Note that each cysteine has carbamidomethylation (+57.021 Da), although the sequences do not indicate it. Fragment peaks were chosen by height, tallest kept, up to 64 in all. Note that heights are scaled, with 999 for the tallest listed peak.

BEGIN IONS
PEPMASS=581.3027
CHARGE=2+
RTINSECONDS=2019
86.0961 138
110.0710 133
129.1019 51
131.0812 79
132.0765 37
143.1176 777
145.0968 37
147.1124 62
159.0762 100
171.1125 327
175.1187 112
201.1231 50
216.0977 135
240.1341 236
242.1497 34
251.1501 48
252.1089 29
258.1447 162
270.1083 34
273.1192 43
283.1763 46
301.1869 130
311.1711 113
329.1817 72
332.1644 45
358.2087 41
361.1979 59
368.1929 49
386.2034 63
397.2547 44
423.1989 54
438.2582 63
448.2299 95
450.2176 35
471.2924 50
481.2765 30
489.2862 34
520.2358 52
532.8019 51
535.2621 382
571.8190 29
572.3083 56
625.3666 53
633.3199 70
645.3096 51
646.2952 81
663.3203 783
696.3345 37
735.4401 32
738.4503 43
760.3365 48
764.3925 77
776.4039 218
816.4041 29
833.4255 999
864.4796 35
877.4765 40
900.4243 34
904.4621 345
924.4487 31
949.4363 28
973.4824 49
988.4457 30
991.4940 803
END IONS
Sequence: GLSAGIQSSWR
Confidence in the match: 0.50
Runners-up: GISAGIQSSWR 0.50
Precursor neutral mass: 1160.591 Da
Peak identities (top candidate): imm L/I = 86.0961 | int SA-CO = 131.0812 | a2 = 143.1176 | int SA = 159.0762 | b2 = 171.1125 | y1 = 175.1187 | int LS = 201.1231 | int QS = 216.0977 | b3-H2O = 240.1341 | int IQ = 242.1497 | b3 = 258.1447 | a4 = 301.1869 | b4-H2O = 311.1711 | b4 = 329.1817 | y5^2 = 332.1644 | a5 = 358.2087 | y2 = 361.1979 | b5-H2O = 368.1929 | b5 = 386.2034 | y3 = 448.2299 | b6-H2O = 481.2765 | y4 = 535.2621 | y5-H2O = 645.3096 | y5-NH3 = 646.2952 | y5 = 663.3203 | y6 = 776.4039 | y7-NH3 = 816.4041 | y7 = 833.4255 | y8 = 904.4621 | y9-H2O = 973.4824 | y9 = 991.4940

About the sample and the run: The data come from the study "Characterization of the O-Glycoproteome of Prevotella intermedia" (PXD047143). Organism: Prevotella intermedia ATCC 25611 = DSM 20706. Sample conditions: strain: ATCC 25611. Proteins were subjected to digestion with trypsin. MS used: Orbitrap Fusion Lumos.